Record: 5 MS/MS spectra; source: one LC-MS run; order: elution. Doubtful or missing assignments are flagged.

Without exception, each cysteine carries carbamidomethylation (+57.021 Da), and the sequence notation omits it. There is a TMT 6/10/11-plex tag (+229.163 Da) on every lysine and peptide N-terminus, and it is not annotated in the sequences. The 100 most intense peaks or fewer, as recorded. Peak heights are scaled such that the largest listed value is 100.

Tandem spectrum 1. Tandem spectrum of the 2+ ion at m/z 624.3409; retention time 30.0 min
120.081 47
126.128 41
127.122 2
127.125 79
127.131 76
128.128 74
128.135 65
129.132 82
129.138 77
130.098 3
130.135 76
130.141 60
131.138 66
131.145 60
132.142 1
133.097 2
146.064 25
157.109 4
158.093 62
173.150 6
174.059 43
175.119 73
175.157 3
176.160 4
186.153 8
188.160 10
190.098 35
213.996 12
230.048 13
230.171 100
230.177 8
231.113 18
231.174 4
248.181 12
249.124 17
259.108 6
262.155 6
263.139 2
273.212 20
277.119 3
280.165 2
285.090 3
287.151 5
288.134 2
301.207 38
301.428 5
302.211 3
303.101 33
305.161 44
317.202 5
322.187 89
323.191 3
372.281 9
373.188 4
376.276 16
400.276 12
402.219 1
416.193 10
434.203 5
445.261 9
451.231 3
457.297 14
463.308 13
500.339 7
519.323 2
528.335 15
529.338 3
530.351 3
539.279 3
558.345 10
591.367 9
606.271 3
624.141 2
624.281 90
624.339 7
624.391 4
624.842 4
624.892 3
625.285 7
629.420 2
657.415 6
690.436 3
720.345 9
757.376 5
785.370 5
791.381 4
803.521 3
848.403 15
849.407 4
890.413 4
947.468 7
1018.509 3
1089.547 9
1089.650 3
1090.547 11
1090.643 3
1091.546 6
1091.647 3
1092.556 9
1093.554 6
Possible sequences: no peptide assigned
Observed mass: 1246.667 Da

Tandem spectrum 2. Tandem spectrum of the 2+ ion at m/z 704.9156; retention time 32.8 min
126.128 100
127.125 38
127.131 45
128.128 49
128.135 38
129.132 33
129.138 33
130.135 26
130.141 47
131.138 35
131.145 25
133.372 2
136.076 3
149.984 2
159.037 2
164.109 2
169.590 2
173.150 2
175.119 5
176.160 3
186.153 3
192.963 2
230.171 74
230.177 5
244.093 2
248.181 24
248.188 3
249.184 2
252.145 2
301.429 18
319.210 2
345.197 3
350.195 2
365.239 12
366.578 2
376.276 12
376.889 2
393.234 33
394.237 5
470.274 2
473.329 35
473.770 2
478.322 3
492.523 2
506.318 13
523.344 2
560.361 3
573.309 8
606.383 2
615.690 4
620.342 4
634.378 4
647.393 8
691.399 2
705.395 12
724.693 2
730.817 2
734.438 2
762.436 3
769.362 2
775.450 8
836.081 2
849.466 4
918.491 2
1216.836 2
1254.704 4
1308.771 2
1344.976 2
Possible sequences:
  YIQGASSPK | 99%
Observed mass: 1407.817 Da
Peaks accounted for:
- tag reporter, 126.128
- intact tag, 230.171
- tag reporter, 128.128
- tag reporter, 130.141
- tag reporter, 127.131
- tag reporter, 128.135
- tag reporter, 127.125
- tag reporter, 131.138
- y2, 473.329
- tag reporter, 129.132
- b1, 393.234
- tag reporter, 129.138
- tag reporter, 130.135
- tag reporter, 131.145
- b2, 506.318
- a1, 365.239
- y1, 376.276
- y6, 775.450
- y4, 647.393
- b1 isotope, 394.237
- b6, 849.466
- b3, 634.378
- a2, 478.322
- b5, 762.436
- immonium Y, 136.076
- y3, 560.361
- b4, 691.399
- b7-H2O, 918.491
- a5, 734.438
- a3, 606.383

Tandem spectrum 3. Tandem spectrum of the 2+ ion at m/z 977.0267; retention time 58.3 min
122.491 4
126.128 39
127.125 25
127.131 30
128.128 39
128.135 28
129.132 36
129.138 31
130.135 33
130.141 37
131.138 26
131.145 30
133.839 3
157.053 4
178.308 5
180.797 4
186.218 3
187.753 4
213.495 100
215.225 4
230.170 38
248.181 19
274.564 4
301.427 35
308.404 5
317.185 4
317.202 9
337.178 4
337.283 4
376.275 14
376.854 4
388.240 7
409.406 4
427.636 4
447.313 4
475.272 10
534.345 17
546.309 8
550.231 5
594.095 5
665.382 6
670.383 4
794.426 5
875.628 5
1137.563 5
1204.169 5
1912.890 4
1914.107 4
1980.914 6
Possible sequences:
  SASAFTYSSSSISAK isolated at M+1 | 99%
Observed mass: 1952.039 Da (M+1 peak)
Peaks accounted for:
- tag reporter, 126.128
- tag reporter, 128.128
- intact tag, 230.170
- tag reporter, 130.141
- tag reporter, 129.132
- tag reporter, 130.135
- tag reporter, 129.138
- tag reporter, 131.145
- tag reporter, 127.131
- tag reporter, 128.135
- tag reporter, 131.138
- tag reporter, 127.125
- y3, 534.345
- y1, 376.275
- b3, 475.272
- b1, 317.202
- b4, 546.309
- b2, 388.240
- b6, 794.426
- y2, 447.313

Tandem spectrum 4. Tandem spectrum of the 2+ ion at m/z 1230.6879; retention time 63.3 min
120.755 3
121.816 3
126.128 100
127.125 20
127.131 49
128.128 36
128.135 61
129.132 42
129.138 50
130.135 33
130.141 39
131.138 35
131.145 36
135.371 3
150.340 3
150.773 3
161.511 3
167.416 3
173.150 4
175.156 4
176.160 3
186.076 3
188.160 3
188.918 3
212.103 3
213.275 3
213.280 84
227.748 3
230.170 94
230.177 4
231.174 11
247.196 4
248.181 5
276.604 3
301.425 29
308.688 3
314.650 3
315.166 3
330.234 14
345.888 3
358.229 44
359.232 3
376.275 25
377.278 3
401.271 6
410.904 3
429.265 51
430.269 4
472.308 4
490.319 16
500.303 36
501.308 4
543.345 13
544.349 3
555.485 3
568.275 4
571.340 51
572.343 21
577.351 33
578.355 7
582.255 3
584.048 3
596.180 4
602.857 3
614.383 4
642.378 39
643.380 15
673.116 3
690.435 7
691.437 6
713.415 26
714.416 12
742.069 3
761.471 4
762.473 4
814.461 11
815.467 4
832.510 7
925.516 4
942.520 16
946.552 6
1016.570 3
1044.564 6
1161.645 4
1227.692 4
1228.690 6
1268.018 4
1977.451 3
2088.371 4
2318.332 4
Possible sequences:
  QAAAAATQTIAASQNAAISNK isolated at M+1 | 99%
Observed mass: 2459.361 Da (M+1 peak)
Peaks accounted for:
- tag reporter, 126.128
- intact tag, 230.170
- tag reporter, 128.135
- b2, 429.265
- b4, 571.340
- tag reporter, 129.138
- tag reporter, 127.131
- b1, 358.229
- tag reporter, 129.132
- b5, 642.378
- tag reporter, 130.141
- tag reporter, 128.128
- tag reporter, 131.145
- b3, 500.303
- tag reporter, 131.138
- tag reporter, 130.135
- y3, 577.351
- b6, 713.415
- y1, 376.275
- b4 isotope, 572.343
- tag reporter, 127.125
- y2, 490.319
- b8, 942.520
- b5 isotope, 643.380
- a1, 330.234
- a4, 543.345
- b6 isotope, 714.416
- b7, 814.461
- intact tag isotope, 231.174
- y6, 832.510
- y3 isotope, 578.355
- y4, 690.435
- b11 isotope, 1228.690
- y4 isotope, 691.437
- a2, 401.271
- y7, 946.552
- y5, 761.471
- a3, 472.308
- y9, 1161.645
- b11, 1227.692
- b7 isotope, 815.467
- b3 isotope, 501.308
- y5 isotope, 762.473
- a5, 614.383
- b2 isotope, 430.269
- y1 isotope, 377.278
- a4 isotope, 544.349
- b1 isotope, 359.232
- ISN internal, 315.166

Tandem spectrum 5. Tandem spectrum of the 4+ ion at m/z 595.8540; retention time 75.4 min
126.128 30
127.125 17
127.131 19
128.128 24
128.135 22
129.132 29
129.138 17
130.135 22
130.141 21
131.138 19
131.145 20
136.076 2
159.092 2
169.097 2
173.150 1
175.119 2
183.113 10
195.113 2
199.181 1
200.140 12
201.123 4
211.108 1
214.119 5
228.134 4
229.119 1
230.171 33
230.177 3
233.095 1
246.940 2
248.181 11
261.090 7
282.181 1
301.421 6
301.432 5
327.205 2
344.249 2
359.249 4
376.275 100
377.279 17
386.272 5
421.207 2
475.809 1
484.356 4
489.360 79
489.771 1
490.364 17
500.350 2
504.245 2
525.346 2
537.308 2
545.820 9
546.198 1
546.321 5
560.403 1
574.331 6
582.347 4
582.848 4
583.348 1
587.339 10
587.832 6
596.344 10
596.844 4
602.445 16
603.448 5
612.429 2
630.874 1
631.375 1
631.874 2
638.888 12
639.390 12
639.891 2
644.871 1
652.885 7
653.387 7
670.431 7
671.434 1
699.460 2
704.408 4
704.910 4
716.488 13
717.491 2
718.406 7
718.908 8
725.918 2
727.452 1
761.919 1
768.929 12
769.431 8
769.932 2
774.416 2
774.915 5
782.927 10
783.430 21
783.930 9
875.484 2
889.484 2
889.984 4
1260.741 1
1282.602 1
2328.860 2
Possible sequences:
  RRQPPPETIMEVNLLK isolated at M+1 | 98%
Observed mass: 2379.387 Da (M+1 peak)
Peaks accounted for:
- y1, 376.275
- y2, 489.360
- intact tag, 230.171
- tag reporter, 126.128
- tag reporter, 129.132
- tag reporter, 128.128
- tag reporter, 128.135
- tag reporter, 130.135
- b11^2 isotope, 783.430
- tag reporter, 130.141
- tag reporter, 131.145
- tag reporter, 131.138
- tag reporter, 127.131
- tag reporter, 129.138
- y1 isotope, 377.279
- tag reporter, 127.125
- y2 isotope, 490.364
- y3, 602.445
- y4, 716.488
- NL-CO internal, 200.140
- b8-H2O^2, 587.339
- b11^2, 782.927
- b11^2 2nd isotope, 783.930
- b7^2, 545.820
- b10^2 isotope, 718.908
- ME internal, 261.090
- b3, 670.431
- b9^2 isotope, 653.387
- b10^2, 718.406
- b9^2, 652.885
- b8-NH3^2, 587.832
- b11-NH3^2 isotope, 774.915
- y3 isotope, 603.448
- VN internal, 214.119
- b1, 386.272
- b7^2 isotope, 546.321
- y1-NH3, 359.249
- NL internal, 228.134
- b13^2 isotope, 889.984
- EV-CO internal, 201.123
- y4-NH3, 699.460
- b13^2, 889.484
- y4 isotope, 717.491
- b11-NH3^2, 774.416
- b2-NH3, 525.346
- b3-NH3^2, 327.205
- PP internal, 195.113
- b7-NH3^2, 537.308
- PPPE internal, 421.207
- EV-H2O internal, 211.108
- b3 isotope, 671.434
- EV internal, 229.119
- ME-CO internal, 233.095

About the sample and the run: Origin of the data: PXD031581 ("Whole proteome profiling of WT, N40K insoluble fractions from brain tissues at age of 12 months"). organism=Mus musculus. Experimental condition: run type: fraction series; material: hippocampus; time: 12 months of age; extract: RIPA-insoluble fraction (8 M urea, 2% SDS); tmt mix: wild type and N40K transgenic; fraction: 15. The protease used was trypsin. Fragmentation was carried out by HCD, with Q Exactive HF as the instrument.